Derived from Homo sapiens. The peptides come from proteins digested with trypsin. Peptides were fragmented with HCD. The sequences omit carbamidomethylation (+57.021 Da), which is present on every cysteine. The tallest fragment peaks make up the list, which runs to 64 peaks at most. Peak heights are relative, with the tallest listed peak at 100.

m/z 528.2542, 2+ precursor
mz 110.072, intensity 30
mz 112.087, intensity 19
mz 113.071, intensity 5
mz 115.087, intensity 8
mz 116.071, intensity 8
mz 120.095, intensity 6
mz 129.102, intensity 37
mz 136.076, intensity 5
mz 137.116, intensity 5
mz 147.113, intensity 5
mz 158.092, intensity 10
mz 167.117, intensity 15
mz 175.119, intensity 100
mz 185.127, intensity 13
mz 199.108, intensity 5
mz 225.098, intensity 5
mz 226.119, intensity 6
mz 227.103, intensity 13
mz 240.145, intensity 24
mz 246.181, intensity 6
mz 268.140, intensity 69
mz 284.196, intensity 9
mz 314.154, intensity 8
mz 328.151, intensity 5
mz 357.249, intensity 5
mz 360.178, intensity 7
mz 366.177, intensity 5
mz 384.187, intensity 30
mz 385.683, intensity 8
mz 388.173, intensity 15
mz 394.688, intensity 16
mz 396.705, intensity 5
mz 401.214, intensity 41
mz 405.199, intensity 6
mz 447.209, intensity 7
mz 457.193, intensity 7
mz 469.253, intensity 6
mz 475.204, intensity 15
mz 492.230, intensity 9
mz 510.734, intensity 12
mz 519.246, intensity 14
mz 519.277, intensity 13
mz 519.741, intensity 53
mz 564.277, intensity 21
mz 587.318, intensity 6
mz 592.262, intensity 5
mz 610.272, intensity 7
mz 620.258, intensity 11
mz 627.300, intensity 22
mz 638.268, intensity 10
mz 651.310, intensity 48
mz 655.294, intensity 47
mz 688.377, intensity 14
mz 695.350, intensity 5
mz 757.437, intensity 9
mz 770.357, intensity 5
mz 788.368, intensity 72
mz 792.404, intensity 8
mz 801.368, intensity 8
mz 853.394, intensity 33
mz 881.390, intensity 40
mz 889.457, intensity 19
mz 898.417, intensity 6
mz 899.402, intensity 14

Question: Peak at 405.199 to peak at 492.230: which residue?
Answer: The two peaks differ by 87.031; this matches serine (S), residue mass 87.032.

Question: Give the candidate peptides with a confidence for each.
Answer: [Gln->pyro-Glu]-QRHSYPER, confident

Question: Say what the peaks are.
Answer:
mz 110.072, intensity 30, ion imm. H
mz 112.087, intensity 19, ion imm. R-NH3
mz 113.071, intensity 5, ion none
mz 115.087, intensity 8, ion none
mz 116.071, intensity 8, ion none
mz 120.095, intensity 6, ion none
mz 129.102, intensity 37, ion none
mz 136.076, intensity 5, ion imm. Y
mz 137.116, intensity 5, ion none
mz 147.113, intensity 5, ion none
mz 158.092, intensity 10, ion y1-NH3
mz 167.117, intensity 15, ion none
mz 175.119, intensity 100, ion y1
mz 185.127, intensity 13, ion none
mz 199.108, intensity 5, ion int. PE-CO
mz 225.098, intensity 5, ion int. HS
mz 226.119, intensity 6, ion none
mz 227.103, intensity 13, ion int. PE
mz 240.145, intensity 24, ion a2
mz 246.181, intensity 6, ion none
mz 268.140, intensity 69, ion b2
mz 284.196, intensity 9, ion none
mz 314.154, intensity 8, ion none
mz 328.151, intensity 5, ion b5 2+
mz 357.249, intensity 5, ion none
mz 360.178, intensity 7, ion none
mz 366.177, intensity 5, ion none
mz 384.187, intensity 30, ion y3-NH3
mz 385.683, intensity 8, ion y6-H2O 2+
mz 388.173, intensity 15, ion b3-NH3
mz 394.688, intensity 16, ion y6 2+
mz 396.705, intensity 5, ion none
mz 401.214, intensity 41, ion y3
mz 405.199, intensity 6, ion b3
mz 447.209, intensity 7, ion none
mz 457.193, intensity 7, ion none
mz 469.253, intensity 6, ion none
mz 475.204, intensity 15, ion b4-NH3
mz 492.230, intensity 9, ion b4
mz 510.734, intensity 12, ion none
mz 519.246, intensity 14, ion prec-H2O 2+
mz 519.277, intensity 13, ion none
mz 519.741, intensity 53, ion prec-NH3 2+
mz 564.277, intensity 21, ion y4
mz 587.318, intensity 6, ion none
mz 592.262, intensity 5, ion none
mz 610.272, intensity 7, ion none
mz 620.258, intensity 11, ion none
mz 627.300, intensity 22, ion a5
mz 638.268, intensity 10, ion b5-NH3
mz 651.310, intensity 48, ion y5
mz 655.294, intensity 47, ion b5
mz 688.377, intensity 14, ion none
mz 695.350, intensity 5, ion none
mz 757.437, intensity 9, ion none
mz 770.357, intensity 5, ion y6-H2O
mz 788.368, intensity 72, ion y6
mz 792.404, intensity 8, ion none
mz 801.368, intensity 8, ion none
mz 853.394, intensity 33, ion a7
mz 881.390, intensity 40, ion b7
mz 889.457, intensity 19, ion none
mz 898.417, intensity 6, ion none
mz 899.402, intensity 14, ion none

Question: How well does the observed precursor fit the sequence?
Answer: Compared with the calculated m/z (528.2545), the error amounts to -0.6 ppm.